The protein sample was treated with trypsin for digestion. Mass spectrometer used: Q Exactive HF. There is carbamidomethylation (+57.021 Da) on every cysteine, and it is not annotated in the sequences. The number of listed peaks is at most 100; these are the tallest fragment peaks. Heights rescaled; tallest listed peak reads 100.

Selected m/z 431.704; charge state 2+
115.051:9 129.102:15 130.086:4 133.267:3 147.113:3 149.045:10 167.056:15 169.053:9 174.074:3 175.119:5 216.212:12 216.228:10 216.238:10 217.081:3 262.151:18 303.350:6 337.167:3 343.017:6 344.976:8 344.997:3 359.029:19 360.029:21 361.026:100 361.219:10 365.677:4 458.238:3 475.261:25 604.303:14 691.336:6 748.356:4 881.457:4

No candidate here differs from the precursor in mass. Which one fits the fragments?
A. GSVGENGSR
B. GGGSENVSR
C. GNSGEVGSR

Answer: B

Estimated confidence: 0.99
Ions assigned: [(175.119, "y_1"), (262.151, "y_2"), (361.219, "y_3"), (475.261, "y_4"), (604.303, "y_5"), (691.336, "y_6"), (748.356, "y_7"), (115.051, "b_2"), (458.238, "y_4-NH3"), (337.167, "y_6-H2O++"), (365.677, "y_7-H2O++")]